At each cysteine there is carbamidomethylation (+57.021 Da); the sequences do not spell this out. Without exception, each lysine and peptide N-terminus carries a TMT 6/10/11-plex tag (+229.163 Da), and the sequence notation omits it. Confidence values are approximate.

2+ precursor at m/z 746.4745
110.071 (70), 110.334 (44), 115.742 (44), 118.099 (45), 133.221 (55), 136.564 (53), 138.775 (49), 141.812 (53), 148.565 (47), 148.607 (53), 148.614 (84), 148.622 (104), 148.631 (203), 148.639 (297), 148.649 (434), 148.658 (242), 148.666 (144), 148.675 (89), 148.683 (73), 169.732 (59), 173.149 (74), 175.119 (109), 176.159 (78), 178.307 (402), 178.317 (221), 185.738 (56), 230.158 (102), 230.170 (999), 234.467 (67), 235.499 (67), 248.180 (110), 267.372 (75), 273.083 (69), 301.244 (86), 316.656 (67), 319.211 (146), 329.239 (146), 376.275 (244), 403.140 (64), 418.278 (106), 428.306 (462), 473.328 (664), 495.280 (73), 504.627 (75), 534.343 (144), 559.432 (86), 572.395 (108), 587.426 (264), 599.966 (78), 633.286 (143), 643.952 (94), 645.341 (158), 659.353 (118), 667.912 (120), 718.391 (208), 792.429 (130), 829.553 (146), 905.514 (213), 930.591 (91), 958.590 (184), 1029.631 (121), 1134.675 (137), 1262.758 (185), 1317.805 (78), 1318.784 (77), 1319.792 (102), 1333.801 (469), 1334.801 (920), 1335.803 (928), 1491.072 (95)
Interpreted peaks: 230.170 (tag ion), 376.275 (y1), 534.343 (y3), 559.432 (a1), 587.426 (b1), 792.429 (y5), 829.553 (b3), 905.514 (y6), 958.590 (b4), 1029.631 (b5)
Possible identities:
  KIEEASK	90%
Modifications: only the fixed ones
Formula: C58[13C]12H121N12[15N]3O19
Calculated mass: 1490.9277 Da
Error: +4.5 ppm
Explained intensity: 21%
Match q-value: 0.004
Observed mass: 1490.934 Da
Residues the ladder does not order: none

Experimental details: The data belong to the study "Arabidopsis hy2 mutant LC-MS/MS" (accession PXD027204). The biological material was derived from Arabidopsis thaliana. The sample: strain: Col-4; material: seedlings; genotype: wild type; medium: half-strength Murashige and Skoog, 1% sucrose, agar; fraction: 5. Proteolysis was carried out with trypsin. Acquisition details: instrument Orbitrap Fusion Lumos, fragmentation HCD.